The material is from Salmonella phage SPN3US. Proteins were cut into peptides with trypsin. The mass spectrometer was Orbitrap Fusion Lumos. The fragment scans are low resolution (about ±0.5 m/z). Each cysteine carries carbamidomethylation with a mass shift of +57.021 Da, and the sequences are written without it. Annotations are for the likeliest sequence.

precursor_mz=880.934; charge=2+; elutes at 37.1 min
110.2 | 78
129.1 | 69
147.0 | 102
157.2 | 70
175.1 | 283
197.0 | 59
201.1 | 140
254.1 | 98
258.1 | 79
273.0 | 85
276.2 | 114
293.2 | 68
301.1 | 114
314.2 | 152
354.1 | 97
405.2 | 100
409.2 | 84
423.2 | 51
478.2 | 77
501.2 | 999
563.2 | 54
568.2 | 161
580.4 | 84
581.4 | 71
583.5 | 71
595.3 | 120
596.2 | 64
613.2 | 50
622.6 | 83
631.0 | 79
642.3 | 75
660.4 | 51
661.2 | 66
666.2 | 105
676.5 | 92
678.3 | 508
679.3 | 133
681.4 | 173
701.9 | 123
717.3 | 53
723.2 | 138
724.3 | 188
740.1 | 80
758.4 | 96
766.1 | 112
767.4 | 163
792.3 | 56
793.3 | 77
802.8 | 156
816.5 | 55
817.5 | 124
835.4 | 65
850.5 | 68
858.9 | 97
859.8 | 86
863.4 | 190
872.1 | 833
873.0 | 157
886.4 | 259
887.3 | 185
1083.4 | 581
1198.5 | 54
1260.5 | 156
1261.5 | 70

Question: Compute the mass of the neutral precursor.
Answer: 1759.853 Da, where the mass equals 2 times (m/z − 1.00728).

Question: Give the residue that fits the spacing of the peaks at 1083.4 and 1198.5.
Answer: The two peaks differ by 115.1; this matches aspartate (D), residue mass 115.0.

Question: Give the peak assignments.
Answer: 175.1 is y1 +R | 501.2 is y5 | 1083.4 is y10 | 1198.5 is y11 +D | 802.8 is y15++ | 254.1 is b2 +RP | 563.2 is b5 +TAH | 678.3 is b6 +D | 886.4 is b8 +HA | 1260.5 is b11 +CVD | 666.2 is b12++ +A | 701.9 is b13++ +A | 758.4 is b14++ +L | 157.2 is y1-H2O | 409.2 is b4-NH3 | 660.4 is b6-H2O | 661.2 is b6-NH3 | 129.1 is a1 | 872.1 is prec-H2O++ | 110.2 is H immonium | 679.3 is b6 isotope | 887.3 is b8 isotope | 1261.5 is b11 isotope

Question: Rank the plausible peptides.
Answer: RPTAHDHACVDAALAR (confidence 0.99)

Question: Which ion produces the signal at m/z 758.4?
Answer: The ion b14++ accounts for m/z 758.4: the first 14 residues (RPTAHDHACVDAAL), charge 2+.

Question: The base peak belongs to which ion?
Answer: m/z 501.2 corresponds to y5, i.e. the last 5 residues (AALAR), charge 1+.

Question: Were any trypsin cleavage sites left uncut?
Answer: No missed sites.

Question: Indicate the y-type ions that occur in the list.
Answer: y1, y5, y10, y11 and y15.